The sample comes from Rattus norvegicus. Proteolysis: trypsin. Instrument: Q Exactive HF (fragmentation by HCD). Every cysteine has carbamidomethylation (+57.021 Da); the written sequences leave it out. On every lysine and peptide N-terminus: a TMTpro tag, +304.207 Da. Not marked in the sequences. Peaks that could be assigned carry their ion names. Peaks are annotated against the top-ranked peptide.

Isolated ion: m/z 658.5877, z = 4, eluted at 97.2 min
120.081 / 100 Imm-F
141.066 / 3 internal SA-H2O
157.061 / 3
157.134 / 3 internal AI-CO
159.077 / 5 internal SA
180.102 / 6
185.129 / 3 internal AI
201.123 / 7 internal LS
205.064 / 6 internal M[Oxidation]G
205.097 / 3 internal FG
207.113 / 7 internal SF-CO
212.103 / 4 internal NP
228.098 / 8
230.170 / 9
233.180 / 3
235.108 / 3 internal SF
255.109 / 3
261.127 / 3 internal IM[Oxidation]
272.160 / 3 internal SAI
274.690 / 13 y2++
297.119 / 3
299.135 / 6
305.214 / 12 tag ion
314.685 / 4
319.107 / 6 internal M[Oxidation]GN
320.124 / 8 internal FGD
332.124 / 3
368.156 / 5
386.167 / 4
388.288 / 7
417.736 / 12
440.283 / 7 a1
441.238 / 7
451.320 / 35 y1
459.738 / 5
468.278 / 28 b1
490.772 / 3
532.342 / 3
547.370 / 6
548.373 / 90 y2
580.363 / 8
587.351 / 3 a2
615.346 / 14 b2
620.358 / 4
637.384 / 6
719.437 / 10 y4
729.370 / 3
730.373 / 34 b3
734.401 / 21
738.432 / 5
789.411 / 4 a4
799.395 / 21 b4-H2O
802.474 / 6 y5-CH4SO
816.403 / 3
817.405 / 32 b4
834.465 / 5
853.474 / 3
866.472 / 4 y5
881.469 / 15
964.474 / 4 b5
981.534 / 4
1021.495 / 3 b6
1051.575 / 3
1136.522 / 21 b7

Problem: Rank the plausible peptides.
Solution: YFDSFGDLSSASAIM[Oxidation]GNPK
Confidence in the match: confident
Likely also present: TVDNFVALATGEK/3 at m/z 658.38, with y2 580.363, b3 620.358, y3 637.384, b4 734.401, y4 738.432, b5 881.469, b7 1051.575